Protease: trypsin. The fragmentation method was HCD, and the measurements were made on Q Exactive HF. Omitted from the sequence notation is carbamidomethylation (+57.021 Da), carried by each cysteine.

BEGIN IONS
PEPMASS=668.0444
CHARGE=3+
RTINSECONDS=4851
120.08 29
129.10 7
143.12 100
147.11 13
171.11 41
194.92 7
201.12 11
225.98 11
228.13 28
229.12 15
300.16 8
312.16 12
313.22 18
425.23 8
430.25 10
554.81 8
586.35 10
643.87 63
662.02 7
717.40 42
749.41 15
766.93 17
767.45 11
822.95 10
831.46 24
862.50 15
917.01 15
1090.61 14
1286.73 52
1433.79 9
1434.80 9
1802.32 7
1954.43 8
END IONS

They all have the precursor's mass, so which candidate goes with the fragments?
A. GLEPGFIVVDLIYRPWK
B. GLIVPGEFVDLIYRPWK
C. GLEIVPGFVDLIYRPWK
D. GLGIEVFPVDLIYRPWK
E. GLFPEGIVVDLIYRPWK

D - GLGIEVFPVDLIYRPWK.

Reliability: firm
Peak labels: Imm-F 120.08; y(1)-18 129.10; a(2) 143.12; y(1) 147.11; b(2) 171.11; internal EV-28 201.12; b(3) 228.13; internal EV 229.12; internal GIE 300.16; internal PVD 312.16; y(3) 430.25; y(4) 586.35; y(10)^2+ 643.87; y(11)^2+ 717.40; y(5) 749.41; y(12)^2+ 766.93; y(13)-17^2+ 822.95; y(13)^2+ 831.46; y(6) 862.50; y(8) 1090.61; y(10) 1286.73; y(11) 1433.79; y(11) isotope 1434.80